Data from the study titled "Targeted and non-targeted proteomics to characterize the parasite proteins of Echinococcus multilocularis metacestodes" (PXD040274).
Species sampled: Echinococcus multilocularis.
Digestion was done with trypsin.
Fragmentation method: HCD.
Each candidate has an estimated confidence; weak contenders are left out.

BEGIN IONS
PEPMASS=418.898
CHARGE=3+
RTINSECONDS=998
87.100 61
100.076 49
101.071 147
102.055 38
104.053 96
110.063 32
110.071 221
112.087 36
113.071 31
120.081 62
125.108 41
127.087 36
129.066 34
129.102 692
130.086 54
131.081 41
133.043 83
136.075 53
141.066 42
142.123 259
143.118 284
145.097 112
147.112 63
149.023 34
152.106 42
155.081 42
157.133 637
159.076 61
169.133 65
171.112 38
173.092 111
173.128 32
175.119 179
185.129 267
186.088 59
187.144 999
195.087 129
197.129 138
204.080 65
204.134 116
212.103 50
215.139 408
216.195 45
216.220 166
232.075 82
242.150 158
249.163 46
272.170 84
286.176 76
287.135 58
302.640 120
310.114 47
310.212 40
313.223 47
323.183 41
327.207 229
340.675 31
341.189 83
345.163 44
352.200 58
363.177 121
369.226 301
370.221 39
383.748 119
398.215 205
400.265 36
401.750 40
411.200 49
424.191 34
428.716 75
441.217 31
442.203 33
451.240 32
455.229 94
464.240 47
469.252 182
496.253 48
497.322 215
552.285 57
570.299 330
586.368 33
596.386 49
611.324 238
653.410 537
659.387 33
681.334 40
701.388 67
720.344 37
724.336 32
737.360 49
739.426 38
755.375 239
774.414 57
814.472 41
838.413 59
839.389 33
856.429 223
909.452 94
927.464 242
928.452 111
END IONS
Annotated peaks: 147.112 y1 +K, 204.134 y2 +G, 341.189 y3 +H, 398.215 y4 +G, 469.252 y5 +A, 570.299 y6 +T, 755.375 y8 +GQ, 856.429 y9 +T, 428.716 y9^2, 927.464 y10 +A, 464.240 y10^2, 215.139 b2 +IT, 129.102 y1-H2O, 130.086 y1-NH3, 323.183 y3-H2O, 552.285 y6-H2O, 681.334 y7-NH3, 340.675 y7-H2O^2, 737.360 y8-H2O, 838.413 y9-H2O, 909.452 y10-H2O, 455.229 y10-H2O^2, 197.129 b2-H2O, 310.212 b3-H2O, 187.144 a2, 286.176 int(TIA), 287.135 int(TGQ), 101.071 immonium Q, 110.071 immonium H
Call: ITIATGQTAGHGK (99%)
Mods: none
Elemental formula: C53H91N17O18
Monoisotopic mass: 1253.6728 Da
Intensity explained: 43%
Cleavages seen: 10 of 12
Apparently also in the isolation window: AIGVKPPR/2 at m/z 419.27, with 175.119 y1, 185.129 b2, 242.150 b3, 272.170 y2, 369.226 y3, 497.322 y4, 596.386 y5, 653.410 y6